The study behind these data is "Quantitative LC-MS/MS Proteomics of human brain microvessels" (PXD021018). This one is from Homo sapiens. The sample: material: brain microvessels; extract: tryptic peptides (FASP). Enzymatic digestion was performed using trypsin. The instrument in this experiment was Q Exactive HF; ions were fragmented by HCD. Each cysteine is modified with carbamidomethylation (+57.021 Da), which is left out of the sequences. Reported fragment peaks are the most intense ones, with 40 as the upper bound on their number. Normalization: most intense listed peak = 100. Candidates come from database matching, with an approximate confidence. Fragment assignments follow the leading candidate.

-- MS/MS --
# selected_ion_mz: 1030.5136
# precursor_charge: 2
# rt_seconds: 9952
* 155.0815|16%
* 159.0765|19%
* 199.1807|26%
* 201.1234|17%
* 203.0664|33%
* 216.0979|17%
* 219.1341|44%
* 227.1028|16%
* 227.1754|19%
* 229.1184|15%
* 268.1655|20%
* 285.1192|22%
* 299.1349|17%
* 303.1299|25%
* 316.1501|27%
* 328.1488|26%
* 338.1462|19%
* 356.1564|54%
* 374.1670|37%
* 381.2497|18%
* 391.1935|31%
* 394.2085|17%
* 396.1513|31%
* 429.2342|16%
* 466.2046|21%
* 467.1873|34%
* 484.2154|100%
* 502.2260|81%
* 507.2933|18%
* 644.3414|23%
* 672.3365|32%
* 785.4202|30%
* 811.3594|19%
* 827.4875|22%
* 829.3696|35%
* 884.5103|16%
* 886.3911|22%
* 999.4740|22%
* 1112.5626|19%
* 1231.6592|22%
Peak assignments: y2 at 219.1341, y8 at 827.4875, y9 at 884.5103, y12 at 1231.6592, b2 at 159.0765, b3 at 216.0979, b4 at 303.1299, b5 at 374.1670, b6 at 502.2260, b9 at 829.3696, y2-18 at 201.1234, y3-18 at 316.1501, y4-18 at 429.2342, b4-18 at 285.1192, b5-18 at 356.1564, b6-18 at 484.2154, b9-18 at 811.3594, GP internal at 155.0815, LL-28 internal at 199.1807, DS internal at 203.0664, PE internal at 227.1028, LL internal at 227.1754, ID internal at 229.1184, PGL internal at 268.1655, SGPG internal at 299.1349, PET internal at 328.1488, PGLL internal at 381.2497
Plausible peptides: {"TGGSAQPETPYSGPGLLIDSL": "good"}
PTMs: none
Chemical formula: C90H142N22O33
Theoretical neutral mass: 2059.0110 Da
Precursor error: +0.8 ppm
Explained intensity: 71%
Cleavages seen: 9 of 20
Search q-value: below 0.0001
From protein: Laminin subunit beta-2 (LAMB2, P55268)
Species: Homo sapiens
Peptide ends: one end was not made by the enzyme